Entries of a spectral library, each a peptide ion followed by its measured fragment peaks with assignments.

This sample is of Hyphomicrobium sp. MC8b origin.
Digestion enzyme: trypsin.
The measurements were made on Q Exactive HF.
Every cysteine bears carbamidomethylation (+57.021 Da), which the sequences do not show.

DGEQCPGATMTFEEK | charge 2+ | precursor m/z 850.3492
• 129.066=21 int. GA
• 129.102=16 y1-H2O
• 130.049=8
• 133.043=8 immonium C(cam)
• 139.336=6
• 146.092=10
• 147.113=9 y1
• 155.081=9 int. PG
• 172.108=5
• 173.056=30 b2
• 175.118=10
• 187.070=11 int. GE
• 213.159=7
• 226.119=10 int. PGA
• 238.080=6
• 240.097=32 int. EQ-H2O
• 251.054=6
• 258.108=19 int. EQ
• 258.144=8 y2-H2O
• 276.064=5
• 276.154=9 y2
• 284.087=30 b3-H2O
• 289.098=7 int. QC
• 301.114=8
• 302.098=49 b3
• 309.154=18
• 319.123=19
• 327.165=18 int. PGAT
• 382.200=7
• 387.186=10 y3-H2O
• 405.198=7 y3
• 412.141=8 b4-H2O
• 430.157=25 b4
• 440.196=7
• 552.266=18 y4
• 653.315=33 y5
• 665.681=6
• 688.303=7
• 734.330=7
• 784.354=9 y6
• 835.362=8
• 885.402=18 y7
• 956.424=8
• 964.407=20
• 1013.454=32 y9
• 1074.458=6
• 1092.511=8 y10-H2O
• 1093.496=7 y10-NH3
• 1110.512=100 y10
• 1155.639=9
• 1156.636=24
• 1270.541=7 y11
• 1271.526=8
Estimated confidence: 0.99

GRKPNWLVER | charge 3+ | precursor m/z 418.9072
• 102.055=4 immonium E
• 112.087=6 immonium R-NH3
• 115.087=6
• 116.071=12
• 129.102=38
• 130.065=44
• 132.081=12
• 136.076=18
• 149.023=5
• 158.093=6 y1-NH3
• 159.091=70 immonium W
• 170.060=25
• 175.119=100 y1
• 185.164=6
• 187.087=5
• 197.102=20 b2-NH3
• 201.123=3 int. VE-CO
• 212.103=4 int. PN
• 213.008=6
• 213.030=6
• 214.130=19 b2
• 226.119=3
• 229.117=3 int. VE
• 229.155=8
• 232.110=4
• 255.151=5
• 269.124=15
• 272.174=3
• 287.135=17 y2-NH3
• 295.176=5
• 304.161=24 y2
• 338.685=10
• 342.224=17 b3
• 347.692=15
• 356.205=47
• 361.690=17 b6-NH3++
• 368.197=5
• 403.229=83 y3
• 412.747=14
• 508.299=16
• 516.314=72 y4
• 525.328=4 a5
• 536.294=19 b5-NH3
• 553.320=26 b5
• 593.314=4
• 694.373=4
• 702.389=14 y5
• 711.399=5
• 816.433=3 y6
Estimated confidence: 0.99

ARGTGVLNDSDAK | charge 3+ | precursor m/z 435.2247
• 98.985=14
• 110.072=2
• 129.102=38 y1-H2O
• 130.086=13 y1-NH3
• 136.076=8
• 143.118=10
• 147.113=23 y1
• 157.083=9
• 159.077=3 int. GT
• 171.112=7
• 175.119=4
• 185.056=7
• 200.139=4 y2-H2O
• 202.082=3 int. ND-CO
• 211.120=12 b2-NH3
• 213.050=2
• 213.444=7
• 218.150=50 y2
• 228.144=8 b2
• 230.077=13 int. ND
• 240.140=2
• 244.166=4
• 249.143=4
• 257.658=15
• 268.140=2 b3-NH3
• 300.081=7 int. DSD-H2O
• 301.143=2
• 312.166=4
• 318.093=7 int. DSD
• 333.176=8 y3
• 341.219=16
• 386.214=2 b4
• 397.101=6
• 399.210=9
• 415.113=3
• 415.241=14 a5
• 420.210=16 y4
• 432.135=4 int. NDSD
• 440.265=2
• 443.235=56 b5
• 485.282=10
• 514.309=100 a6
• 535.235=15 y5
• 542.304=56 b6
• 627.393=12 a7
• 632.253=10 y6-NH3
• 649.280=21 y6
• 650.275=4
• 655.386=4 b7
• 701.357=17
• 762.364=3 y7
• 772.393=9
Estimated confidence: 0.99